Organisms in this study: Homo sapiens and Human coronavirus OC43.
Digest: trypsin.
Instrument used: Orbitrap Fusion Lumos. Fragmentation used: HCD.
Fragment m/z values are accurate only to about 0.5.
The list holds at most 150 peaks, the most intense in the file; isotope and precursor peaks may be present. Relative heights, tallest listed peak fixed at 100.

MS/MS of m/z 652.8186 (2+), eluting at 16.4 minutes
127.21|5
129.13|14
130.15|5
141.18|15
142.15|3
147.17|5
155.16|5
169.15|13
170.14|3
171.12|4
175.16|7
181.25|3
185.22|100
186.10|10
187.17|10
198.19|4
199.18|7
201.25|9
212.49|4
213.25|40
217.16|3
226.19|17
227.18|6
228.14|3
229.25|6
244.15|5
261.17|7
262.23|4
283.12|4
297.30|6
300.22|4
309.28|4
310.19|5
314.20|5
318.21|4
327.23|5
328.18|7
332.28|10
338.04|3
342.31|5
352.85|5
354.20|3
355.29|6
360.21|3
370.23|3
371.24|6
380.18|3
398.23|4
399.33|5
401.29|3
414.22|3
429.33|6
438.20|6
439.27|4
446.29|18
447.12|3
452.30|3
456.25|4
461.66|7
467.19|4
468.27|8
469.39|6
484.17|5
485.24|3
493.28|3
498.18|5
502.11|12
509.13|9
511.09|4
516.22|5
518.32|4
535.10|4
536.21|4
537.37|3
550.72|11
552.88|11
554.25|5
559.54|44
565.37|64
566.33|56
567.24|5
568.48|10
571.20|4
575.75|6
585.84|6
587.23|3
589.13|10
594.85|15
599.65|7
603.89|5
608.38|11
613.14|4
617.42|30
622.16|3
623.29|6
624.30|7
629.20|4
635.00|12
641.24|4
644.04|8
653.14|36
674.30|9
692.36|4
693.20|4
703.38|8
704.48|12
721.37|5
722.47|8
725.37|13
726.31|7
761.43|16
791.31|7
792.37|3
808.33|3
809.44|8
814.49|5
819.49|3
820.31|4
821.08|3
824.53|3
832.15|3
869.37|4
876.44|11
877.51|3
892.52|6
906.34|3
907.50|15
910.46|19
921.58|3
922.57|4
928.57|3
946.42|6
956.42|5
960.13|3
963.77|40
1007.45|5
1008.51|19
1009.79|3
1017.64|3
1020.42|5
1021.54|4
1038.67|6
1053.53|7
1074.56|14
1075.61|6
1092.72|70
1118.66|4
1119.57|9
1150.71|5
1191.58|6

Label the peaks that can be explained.
129.13 is y(1)-18; 147.17 is y(1); 185.22 is a(2); 213.25 is b(2); 332.28 is y(3); 342.31 is b(3); 446.29 is y(4); 447.12 is y(4) M+1; 559.54 is y(5); 674.30 is y(6); 761.43 is y(7); 876.44 is y(8); 877.51 is y(8) M+1; 963.77 is y(9); 1074.56 is y(10)-18; 1092.72 is y(10)

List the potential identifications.
LVESDSDINANK (confident, 99%)

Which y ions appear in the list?
y1, y3, y4, y5, y6, y7, y8, y9 and y10.

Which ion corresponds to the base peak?
m/z 185.22 is identified as a(2), representing the first 2 residues (LV), charge 1+, minus CO.

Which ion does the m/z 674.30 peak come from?
m/z 674.30 is labelled y(6), which refers to the last 6 residues (DINANK), charge 1+.